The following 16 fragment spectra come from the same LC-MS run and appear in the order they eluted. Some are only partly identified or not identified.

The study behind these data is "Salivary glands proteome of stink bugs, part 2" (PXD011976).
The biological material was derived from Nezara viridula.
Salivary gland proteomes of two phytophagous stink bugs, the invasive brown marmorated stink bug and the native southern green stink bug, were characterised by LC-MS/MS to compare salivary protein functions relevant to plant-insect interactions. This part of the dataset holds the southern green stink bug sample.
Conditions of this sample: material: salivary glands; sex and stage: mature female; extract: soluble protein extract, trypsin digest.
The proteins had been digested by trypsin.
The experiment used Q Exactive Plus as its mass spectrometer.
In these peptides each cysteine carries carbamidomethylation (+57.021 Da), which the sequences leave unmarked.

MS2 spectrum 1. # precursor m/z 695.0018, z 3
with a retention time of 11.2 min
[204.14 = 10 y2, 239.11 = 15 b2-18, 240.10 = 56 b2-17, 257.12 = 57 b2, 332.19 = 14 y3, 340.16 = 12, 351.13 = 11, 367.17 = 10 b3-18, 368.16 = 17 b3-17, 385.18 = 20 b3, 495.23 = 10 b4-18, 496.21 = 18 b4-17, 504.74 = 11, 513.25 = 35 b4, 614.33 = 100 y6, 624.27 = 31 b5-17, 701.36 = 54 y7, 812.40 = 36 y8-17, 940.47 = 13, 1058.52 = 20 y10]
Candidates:
1. QQQQQQQQTQQSPGQQGK [0.90]
Modifications: none
Calculated mass: 2081.9839 Da
Bond coverage: 8 of 17
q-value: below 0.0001

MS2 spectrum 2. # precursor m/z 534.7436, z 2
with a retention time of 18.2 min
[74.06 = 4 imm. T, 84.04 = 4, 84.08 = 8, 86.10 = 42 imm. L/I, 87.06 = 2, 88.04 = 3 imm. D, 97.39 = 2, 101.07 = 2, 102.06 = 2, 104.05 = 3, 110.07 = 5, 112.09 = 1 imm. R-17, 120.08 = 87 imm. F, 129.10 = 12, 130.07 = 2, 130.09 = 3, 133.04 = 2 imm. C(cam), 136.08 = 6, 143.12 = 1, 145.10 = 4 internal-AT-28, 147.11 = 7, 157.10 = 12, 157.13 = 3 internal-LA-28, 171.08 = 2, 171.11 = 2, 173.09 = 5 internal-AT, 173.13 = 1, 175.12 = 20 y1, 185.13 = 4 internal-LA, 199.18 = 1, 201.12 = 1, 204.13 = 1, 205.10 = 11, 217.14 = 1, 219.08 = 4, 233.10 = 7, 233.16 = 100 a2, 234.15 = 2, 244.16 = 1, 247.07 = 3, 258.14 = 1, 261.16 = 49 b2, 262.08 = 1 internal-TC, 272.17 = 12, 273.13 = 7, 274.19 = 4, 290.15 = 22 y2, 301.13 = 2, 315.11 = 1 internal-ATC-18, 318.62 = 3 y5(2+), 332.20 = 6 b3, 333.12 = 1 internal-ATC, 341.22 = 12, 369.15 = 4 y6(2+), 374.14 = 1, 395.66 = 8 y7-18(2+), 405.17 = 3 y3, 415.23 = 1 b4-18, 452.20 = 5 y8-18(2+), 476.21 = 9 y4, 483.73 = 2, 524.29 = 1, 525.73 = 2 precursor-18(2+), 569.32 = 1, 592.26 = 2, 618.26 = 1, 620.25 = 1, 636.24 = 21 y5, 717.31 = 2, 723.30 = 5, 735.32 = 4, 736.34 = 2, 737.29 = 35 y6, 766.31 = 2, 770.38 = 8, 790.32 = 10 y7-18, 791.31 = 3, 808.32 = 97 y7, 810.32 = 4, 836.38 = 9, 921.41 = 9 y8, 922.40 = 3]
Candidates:
1. FLATCADDR [0.99]
Modifications: only the fixed ones
Calculated mass: 1067.4706 Da
Bond coverage: 8 of 8
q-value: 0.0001

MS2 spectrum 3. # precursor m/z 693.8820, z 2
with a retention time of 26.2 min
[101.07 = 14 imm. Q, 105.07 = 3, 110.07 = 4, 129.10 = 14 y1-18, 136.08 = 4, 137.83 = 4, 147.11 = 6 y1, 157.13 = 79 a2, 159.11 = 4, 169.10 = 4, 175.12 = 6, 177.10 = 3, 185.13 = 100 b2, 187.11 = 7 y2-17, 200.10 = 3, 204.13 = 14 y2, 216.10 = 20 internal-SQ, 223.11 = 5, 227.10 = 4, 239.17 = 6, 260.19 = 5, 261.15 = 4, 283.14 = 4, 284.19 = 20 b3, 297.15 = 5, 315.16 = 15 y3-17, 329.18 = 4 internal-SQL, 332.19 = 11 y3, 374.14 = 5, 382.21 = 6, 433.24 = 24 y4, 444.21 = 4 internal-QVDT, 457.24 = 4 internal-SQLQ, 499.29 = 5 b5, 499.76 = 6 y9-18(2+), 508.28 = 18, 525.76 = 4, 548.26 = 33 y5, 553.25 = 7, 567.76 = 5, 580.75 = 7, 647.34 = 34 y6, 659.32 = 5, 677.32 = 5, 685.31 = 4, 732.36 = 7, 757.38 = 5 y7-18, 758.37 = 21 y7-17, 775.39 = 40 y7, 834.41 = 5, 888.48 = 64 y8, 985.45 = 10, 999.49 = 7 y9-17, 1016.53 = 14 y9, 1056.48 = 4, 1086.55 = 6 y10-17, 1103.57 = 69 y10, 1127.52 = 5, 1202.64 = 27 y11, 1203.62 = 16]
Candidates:
1. AIVSQLQVDTQGK [0.99]
Modifications: none
Calculated mass: 1385.7514 Da
Bond coverage: 11 of 12
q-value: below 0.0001

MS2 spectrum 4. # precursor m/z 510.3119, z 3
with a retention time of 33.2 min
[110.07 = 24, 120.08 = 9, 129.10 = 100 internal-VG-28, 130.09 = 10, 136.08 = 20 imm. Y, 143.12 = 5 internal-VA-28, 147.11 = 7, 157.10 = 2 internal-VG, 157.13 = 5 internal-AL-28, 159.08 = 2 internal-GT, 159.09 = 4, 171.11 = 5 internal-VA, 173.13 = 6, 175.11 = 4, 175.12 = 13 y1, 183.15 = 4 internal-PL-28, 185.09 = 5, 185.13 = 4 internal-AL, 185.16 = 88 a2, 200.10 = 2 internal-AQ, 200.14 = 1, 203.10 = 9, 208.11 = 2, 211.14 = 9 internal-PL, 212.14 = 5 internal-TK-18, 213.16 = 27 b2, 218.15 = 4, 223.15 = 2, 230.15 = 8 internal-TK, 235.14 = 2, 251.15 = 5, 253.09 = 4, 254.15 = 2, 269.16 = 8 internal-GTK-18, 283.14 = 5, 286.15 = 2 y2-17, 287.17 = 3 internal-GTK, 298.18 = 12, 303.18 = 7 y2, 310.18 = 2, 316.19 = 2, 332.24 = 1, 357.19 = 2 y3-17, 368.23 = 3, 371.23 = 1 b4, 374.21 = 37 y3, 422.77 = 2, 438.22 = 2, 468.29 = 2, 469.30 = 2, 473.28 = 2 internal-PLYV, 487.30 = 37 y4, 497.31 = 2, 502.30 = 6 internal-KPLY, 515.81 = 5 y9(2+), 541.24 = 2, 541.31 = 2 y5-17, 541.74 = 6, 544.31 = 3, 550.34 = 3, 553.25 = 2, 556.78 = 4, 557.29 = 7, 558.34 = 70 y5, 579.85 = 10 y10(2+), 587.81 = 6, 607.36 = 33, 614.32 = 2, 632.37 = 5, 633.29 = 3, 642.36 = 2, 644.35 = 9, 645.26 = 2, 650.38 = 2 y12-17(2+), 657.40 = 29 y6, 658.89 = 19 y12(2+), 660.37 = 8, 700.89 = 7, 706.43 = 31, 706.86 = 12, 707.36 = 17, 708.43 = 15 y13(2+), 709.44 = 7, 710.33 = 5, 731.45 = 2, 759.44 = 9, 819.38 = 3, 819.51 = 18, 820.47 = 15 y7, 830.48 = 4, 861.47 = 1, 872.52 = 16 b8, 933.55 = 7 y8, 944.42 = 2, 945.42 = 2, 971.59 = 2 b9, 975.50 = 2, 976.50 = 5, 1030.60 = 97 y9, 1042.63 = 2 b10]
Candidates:
1. IVGTKPLYVALAQR [0.99]
Modifications: none
Calculated mass: 1527.9137 Da
Bond coverage: 12 of 13
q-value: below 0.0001

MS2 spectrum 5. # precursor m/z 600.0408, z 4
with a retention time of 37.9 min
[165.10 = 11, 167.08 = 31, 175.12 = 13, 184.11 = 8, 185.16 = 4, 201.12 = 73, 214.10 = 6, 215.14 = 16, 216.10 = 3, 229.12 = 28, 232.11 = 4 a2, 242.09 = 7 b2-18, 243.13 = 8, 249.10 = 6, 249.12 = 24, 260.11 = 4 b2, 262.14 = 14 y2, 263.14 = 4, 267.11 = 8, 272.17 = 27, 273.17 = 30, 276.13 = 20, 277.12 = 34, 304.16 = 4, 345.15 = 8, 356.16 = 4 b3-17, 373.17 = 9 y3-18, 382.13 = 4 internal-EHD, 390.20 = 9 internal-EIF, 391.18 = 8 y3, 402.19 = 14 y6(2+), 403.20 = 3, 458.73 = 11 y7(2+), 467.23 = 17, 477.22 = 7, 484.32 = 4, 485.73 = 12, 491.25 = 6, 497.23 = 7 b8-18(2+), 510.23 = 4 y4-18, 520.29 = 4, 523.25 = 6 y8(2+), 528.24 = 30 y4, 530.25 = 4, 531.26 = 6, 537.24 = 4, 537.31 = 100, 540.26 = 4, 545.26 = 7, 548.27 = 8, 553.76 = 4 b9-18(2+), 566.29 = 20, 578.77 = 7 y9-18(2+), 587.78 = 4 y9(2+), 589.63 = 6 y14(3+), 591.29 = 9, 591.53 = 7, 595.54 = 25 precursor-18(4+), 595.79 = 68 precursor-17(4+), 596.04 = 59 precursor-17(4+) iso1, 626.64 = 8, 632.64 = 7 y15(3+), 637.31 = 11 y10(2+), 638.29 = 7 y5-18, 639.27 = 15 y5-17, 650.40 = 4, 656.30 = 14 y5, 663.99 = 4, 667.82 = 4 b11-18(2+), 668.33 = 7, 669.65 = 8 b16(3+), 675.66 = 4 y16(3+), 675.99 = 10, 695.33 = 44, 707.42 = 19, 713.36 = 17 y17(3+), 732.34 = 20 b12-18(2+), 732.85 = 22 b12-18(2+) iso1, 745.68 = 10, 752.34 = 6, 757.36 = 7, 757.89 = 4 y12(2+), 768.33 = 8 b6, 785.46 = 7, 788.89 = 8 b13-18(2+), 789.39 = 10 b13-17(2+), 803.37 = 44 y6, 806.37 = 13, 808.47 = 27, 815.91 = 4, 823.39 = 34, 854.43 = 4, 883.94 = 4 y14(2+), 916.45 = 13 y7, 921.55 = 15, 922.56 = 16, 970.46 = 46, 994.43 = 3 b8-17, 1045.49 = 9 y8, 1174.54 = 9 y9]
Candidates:
1. QMLEEHDKLVEEIFQHEDK [0.99]
Modifications: none
Calculated mass: 2396.1318 Da
Bond coverage: 15 of 18
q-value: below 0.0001
Probably mixed in: DIFQEVYER/2 at m/z 599.79, with 175.12 y1 | 229.12 b2 | 304.16 y2 | 467.23 y3 | 566.29 y4 | 695.33 y5 | 823.39 y6 | 970.46 y7

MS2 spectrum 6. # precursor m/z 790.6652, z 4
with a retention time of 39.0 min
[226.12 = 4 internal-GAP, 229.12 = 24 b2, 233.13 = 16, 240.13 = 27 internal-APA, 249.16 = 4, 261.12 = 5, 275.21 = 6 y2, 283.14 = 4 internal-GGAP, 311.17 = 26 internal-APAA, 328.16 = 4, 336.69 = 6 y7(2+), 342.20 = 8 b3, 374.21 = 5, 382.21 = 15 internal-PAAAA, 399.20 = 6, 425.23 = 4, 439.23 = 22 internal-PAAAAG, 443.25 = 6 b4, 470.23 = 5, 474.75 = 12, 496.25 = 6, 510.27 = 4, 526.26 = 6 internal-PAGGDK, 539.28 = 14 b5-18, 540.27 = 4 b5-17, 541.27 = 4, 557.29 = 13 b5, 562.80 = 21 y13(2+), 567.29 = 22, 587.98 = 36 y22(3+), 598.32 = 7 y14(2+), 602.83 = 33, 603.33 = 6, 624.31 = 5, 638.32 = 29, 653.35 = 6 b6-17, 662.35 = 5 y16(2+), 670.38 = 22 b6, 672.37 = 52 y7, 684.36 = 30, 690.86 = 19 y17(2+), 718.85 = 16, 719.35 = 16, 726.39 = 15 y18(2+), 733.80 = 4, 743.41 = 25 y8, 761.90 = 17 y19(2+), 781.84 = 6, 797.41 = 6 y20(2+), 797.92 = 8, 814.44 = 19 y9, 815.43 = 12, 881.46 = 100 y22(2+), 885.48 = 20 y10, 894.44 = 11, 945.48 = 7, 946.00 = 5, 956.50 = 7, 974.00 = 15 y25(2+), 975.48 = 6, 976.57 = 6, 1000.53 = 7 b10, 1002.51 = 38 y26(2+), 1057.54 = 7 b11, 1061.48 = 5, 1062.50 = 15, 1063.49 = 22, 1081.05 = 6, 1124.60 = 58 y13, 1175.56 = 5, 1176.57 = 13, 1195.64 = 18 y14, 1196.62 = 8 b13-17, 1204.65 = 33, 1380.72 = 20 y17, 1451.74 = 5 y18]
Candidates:
1. DLITNISSGVGVGGGAPAAAAGGAAPAAAAAPAGGDKK [0.99]
Modifications: none
Calculated mass: 3158.6320 Da
Bond coverage: 22 of 37
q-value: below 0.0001

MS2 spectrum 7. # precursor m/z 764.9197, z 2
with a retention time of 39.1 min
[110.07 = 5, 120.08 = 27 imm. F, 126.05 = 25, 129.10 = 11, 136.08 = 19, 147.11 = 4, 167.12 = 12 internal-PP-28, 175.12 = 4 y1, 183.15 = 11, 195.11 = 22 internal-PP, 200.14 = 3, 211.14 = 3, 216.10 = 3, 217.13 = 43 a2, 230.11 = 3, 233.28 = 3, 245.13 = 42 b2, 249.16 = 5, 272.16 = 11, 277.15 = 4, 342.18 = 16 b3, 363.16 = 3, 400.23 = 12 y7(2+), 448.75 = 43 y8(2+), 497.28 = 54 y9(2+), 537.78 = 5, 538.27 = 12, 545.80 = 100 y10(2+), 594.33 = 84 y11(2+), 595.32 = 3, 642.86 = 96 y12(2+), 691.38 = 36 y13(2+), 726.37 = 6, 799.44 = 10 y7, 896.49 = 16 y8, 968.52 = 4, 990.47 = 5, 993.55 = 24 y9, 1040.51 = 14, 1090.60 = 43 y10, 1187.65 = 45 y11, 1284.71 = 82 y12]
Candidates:
1. FPPPPPPPPSVPFR [0.99]
Modifications: none
Calculated mass: 1527.8238 Da
Bond coverage: 8 of 13
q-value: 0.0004

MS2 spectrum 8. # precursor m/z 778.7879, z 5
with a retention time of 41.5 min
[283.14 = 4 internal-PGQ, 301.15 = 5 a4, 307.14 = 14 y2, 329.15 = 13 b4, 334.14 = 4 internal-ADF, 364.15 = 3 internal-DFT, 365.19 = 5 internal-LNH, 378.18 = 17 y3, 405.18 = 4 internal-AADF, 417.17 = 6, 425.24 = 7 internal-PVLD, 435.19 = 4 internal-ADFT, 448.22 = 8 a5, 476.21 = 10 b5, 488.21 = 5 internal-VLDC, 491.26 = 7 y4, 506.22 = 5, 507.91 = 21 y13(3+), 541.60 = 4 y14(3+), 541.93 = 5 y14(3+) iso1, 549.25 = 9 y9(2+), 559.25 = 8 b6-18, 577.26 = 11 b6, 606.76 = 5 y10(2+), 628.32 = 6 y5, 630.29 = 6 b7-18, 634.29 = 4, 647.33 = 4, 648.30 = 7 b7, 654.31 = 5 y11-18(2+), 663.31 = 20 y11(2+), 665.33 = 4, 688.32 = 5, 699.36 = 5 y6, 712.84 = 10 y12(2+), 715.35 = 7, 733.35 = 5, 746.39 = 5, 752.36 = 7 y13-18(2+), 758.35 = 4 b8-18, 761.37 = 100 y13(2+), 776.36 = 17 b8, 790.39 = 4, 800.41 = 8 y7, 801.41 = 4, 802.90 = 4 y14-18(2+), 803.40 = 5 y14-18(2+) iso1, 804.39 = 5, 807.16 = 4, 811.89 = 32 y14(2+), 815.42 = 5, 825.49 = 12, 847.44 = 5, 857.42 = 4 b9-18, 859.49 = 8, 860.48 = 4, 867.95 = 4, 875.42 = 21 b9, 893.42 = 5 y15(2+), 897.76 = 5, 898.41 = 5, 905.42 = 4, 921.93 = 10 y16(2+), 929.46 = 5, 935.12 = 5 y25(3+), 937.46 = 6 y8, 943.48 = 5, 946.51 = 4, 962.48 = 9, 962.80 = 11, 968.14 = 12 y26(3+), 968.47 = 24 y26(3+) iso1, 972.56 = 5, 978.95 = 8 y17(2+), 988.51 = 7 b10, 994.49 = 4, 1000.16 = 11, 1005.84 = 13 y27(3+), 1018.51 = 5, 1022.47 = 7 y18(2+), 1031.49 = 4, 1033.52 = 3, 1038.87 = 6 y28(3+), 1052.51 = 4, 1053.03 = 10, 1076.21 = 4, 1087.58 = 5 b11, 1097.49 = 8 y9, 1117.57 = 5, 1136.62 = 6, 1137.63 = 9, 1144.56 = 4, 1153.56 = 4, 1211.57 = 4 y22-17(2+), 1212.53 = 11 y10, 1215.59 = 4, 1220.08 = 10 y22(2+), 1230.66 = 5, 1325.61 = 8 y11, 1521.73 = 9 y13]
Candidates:
1. AAADFTAQVIVLNHPGQISNGYTPVLDCHTAHIACK [0.99]
Modifications: only the fixed ones
Calculated mass: 3888.9040 Da
Bond coverage: 26 of 35
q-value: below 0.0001

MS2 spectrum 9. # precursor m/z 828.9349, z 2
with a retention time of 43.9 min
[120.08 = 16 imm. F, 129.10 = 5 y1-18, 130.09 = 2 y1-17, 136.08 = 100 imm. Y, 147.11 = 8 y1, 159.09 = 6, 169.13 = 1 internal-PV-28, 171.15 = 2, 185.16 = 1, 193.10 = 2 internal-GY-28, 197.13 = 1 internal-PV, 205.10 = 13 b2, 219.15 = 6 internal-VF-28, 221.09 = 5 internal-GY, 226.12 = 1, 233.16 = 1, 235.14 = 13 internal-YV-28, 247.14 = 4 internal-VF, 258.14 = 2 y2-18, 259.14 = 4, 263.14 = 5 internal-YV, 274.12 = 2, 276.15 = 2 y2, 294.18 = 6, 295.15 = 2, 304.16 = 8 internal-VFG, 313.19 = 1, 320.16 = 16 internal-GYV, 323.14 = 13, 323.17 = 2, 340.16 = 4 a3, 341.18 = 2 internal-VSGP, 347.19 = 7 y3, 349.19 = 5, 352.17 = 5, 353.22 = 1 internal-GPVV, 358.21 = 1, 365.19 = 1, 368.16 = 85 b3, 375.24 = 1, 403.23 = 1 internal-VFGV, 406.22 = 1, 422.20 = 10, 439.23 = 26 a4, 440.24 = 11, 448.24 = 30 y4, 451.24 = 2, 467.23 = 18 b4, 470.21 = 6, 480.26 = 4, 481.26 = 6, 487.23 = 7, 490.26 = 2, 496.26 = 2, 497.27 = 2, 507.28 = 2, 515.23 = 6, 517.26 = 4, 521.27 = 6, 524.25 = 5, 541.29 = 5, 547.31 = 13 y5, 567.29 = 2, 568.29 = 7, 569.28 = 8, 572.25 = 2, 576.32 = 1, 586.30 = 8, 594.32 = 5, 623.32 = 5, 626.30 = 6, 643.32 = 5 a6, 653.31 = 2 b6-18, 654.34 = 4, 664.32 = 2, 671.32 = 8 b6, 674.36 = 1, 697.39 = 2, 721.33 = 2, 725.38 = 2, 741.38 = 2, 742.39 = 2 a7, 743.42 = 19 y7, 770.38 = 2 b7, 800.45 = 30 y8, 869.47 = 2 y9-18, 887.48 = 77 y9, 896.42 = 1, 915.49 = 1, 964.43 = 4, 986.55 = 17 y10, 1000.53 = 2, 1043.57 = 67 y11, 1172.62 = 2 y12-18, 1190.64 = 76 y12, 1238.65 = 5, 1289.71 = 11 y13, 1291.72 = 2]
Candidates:
1. FGYVFGVSGPVVTAEK [0.99]
Modifications: none
Calculated mass: 1655.8559 Da
Bond coverage: 13 of 15
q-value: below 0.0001

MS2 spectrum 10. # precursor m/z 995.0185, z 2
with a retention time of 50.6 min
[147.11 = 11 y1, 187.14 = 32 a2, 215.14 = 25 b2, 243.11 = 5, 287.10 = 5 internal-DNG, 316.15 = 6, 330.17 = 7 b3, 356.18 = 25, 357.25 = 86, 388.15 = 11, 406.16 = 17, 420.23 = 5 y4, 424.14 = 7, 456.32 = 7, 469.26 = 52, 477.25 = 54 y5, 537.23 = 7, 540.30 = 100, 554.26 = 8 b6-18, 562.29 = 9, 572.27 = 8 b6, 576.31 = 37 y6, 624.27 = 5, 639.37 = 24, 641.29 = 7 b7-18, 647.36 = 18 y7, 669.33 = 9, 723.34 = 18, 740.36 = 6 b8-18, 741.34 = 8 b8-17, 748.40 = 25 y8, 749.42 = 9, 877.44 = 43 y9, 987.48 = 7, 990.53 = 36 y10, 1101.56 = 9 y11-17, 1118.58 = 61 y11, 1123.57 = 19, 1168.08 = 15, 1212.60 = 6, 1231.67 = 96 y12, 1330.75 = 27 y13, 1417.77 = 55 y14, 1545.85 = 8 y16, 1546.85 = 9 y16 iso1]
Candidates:
1. TLDNGASVIQLETAVGAAMK [0.99]
Modifications: none
Calculated mass: 1988.0248 Da
Bond coverage: 15 of 19
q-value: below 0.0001

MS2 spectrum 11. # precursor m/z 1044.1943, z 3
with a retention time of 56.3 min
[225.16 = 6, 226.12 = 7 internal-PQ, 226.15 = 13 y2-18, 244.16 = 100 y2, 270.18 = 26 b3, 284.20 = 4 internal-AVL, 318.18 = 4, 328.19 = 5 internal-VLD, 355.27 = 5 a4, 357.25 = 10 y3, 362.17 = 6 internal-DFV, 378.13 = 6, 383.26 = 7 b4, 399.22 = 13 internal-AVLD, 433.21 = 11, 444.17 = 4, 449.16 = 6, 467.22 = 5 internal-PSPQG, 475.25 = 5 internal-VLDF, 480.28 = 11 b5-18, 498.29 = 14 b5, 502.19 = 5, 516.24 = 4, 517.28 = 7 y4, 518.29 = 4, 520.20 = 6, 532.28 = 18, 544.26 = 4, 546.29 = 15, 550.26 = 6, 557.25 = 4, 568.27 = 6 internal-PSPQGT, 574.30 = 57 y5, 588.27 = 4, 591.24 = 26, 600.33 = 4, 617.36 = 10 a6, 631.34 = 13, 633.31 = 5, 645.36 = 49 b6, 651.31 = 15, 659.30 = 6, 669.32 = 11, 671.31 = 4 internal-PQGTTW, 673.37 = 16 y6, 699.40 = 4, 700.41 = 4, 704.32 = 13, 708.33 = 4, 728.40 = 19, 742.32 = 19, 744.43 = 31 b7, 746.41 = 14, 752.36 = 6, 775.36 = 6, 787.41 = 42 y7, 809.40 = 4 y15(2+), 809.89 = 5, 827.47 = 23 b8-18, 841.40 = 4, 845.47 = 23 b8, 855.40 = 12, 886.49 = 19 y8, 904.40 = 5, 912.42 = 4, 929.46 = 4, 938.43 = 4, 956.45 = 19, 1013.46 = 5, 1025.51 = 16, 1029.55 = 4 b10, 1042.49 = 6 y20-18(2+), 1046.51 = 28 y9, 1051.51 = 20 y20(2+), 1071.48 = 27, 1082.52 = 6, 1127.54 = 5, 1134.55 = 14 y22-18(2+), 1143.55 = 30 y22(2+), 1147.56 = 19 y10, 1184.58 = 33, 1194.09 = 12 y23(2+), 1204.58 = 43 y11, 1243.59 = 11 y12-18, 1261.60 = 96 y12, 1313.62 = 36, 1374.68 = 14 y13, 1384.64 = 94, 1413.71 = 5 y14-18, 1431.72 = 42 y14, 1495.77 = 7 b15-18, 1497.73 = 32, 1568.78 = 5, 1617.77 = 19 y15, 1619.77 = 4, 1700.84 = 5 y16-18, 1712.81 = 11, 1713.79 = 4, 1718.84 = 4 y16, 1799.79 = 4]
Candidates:
1. VAVLDFVTPSPQGTTWGLGGTCVNVGCIPK [0.99]
Modifications: only the fixed ones
Calculated mass: 3129.5627 Da
Bond coverage: 22 of 29
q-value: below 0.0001
Probably mixed in: AAFDDAIAELDTLSEESYK/2 at m/z 1044.49, with 520.20 b5 | 591.24 b6 | 704.32 b7 | 742.32 y6 | 775.36 b8 | 855.40 y7 | 904.40 b9 | 1071.48 y9 | 1384.64 y12 | 1497.73 y13

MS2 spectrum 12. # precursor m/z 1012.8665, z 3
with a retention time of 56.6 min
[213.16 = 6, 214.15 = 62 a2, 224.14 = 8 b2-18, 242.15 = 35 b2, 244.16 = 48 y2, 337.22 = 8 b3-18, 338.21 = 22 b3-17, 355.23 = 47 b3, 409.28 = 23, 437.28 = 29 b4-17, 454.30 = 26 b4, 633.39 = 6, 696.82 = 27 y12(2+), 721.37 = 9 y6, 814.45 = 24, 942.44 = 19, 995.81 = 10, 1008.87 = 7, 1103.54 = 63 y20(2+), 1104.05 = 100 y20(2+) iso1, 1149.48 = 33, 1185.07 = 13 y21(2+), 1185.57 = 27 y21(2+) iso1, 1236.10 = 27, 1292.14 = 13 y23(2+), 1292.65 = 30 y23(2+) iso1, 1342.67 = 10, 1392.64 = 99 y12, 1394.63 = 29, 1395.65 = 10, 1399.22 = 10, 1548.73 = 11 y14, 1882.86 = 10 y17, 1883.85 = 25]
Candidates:
1. QILVLTYPLIGNYGVPSDEKDCFGLPK [0.90]
Modifications: only the fixed ones
Calculated mass: 3035.5678 Da
Bond coverage: 10 of 26
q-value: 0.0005

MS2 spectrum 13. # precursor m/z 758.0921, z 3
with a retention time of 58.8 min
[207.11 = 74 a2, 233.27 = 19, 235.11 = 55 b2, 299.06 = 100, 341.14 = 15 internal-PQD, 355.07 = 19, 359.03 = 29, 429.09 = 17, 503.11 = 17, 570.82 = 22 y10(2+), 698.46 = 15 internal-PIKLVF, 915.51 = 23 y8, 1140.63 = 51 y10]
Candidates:
1. SFEAPIKLVFPQDLLEQGLK [0.60]
2. something else [0.40]

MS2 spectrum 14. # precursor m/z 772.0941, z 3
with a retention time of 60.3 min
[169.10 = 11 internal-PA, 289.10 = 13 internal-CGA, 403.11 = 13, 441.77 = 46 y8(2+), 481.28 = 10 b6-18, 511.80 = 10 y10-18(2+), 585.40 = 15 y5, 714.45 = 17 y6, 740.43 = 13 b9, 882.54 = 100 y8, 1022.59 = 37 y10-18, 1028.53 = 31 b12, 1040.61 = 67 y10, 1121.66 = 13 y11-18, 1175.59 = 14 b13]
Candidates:
1. AGLGSLAGICGAFVGTPAEIALIR [0.90]
Modifications: only the fixed ones
Calculated mass: 2313.2515 Da
Bond coverage: 7 of 23
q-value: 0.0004

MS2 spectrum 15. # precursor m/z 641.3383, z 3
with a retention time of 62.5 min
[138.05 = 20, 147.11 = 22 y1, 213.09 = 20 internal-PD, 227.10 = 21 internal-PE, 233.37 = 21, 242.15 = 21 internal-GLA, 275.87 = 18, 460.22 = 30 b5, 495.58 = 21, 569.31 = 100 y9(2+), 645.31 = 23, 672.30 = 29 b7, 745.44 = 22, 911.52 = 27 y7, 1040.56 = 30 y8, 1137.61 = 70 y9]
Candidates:
1. AM[+15.9949]GLAPDLPEDLYFLIK [0.90]
Modifications: oxidation on M2
Calculated mass: 1920.9907 Da
Bond coverage: 6 of 16
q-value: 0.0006

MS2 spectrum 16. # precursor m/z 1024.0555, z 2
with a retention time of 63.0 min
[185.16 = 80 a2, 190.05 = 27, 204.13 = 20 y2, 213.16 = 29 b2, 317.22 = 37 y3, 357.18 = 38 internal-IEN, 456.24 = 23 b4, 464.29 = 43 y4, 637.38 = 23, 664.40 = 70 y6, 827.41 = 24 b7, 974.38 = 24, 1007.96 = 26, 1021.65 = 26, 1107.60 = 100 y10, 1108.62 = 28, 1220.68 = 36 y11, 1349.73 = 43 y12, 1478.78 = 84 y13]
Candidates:
1. VIENLEELTNLDSLFLGK [0.99]
Modifications: none
Calculated mass: 2046.0885 Da
Bond coverage: 10 of 17
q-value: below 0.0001